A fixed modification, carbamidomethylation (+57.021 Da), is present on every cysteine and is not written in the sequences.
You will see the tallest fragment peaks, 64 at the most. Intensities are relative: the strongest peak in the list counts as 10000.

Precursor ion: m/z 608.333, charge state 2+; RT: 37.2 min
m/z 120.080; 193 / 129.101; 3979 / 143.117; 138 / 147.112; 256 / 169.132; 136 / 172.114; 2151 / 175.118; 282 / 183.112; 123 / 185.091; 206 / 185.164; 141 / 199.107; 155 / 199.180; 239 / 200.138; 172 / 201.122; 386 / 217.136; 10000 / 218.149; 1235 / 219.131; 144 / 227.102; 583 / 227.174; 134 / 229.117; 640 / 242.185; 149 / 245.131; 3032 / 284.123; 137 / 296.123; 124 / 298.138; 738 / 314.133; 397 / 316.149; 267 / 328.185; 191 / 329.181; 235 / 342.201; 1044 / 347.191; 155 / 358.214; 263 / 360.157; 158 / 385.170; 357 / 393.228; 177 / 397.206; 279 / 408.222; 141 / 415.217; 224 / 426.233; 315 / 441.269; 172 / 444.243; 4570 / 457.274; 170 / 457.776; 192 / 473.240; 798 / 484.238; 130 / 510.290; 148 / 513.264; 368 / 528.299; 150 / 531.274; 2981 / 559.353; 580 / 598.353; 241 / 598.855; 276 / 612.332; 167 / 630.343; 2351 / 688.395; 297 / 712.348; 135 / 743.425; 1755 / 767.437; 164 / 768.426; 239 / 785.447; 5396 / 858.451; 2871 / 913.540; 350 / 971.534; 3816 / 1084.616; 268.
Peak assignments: 129.101 -> y1-H2O | 147.112 -> y1 | 185.091 -> internal-SP | 199.107 -> internal-PE-CO | 199.180 -> internal-IL-CO | 200.138 -> y2-H2O | 201.122 -> y2-NH3 | 217.136 -> a2 | 218.149 -> y2 | 227.102 -> internal-PE | 227.174 -> internal-IL | 229.117 -> internal-LD | 245.131 -> b2 | 296.123 -> internal-SPE-H2O | 298.138 -> internal-PEA | 314.133 -> internal-SPE | 328.185 -> internal-DIV | 329.181 -> y3-H2O | 342.201 -> internal-ILD | 347.191 -> y3 | 358.214 -> b3 | 385.170 -> internal-SPEA | 415.217 -> internal-DIVS | 426.233 -> y4-H2O | 441.269 -> internal-LDIV | 444.243 -> y4 | 473.240 -> b4 | 513.264 -> y5-H2O | 531.274 -> y5 | 612.332 -> y6-H2O | 630.343 -> y6 | 743.425 -> y7 | 858.451 -> y8 | 971.534 -> y9 | 1084.616 -> y10
Best hit: MILDIVSPEAK (0.99)
Modifications: none | Monoisotopic mass: 1214.6581 Da | Share of listed intensity explained: 78% | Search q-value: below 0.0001 | Neutral mass: 1214.651 Da

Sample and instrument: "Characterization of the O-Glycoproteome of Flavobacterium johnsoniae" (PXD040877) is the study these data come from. The sample was prepared from Flavobacterium johnsoniae UW101. Conditions of this sample: strain: UW101; material: soluble fraction; extract: SDS-PAGE gel bands, trypsin digest. Digested with trypsin. Run on Orbitrap Fusion Lumos.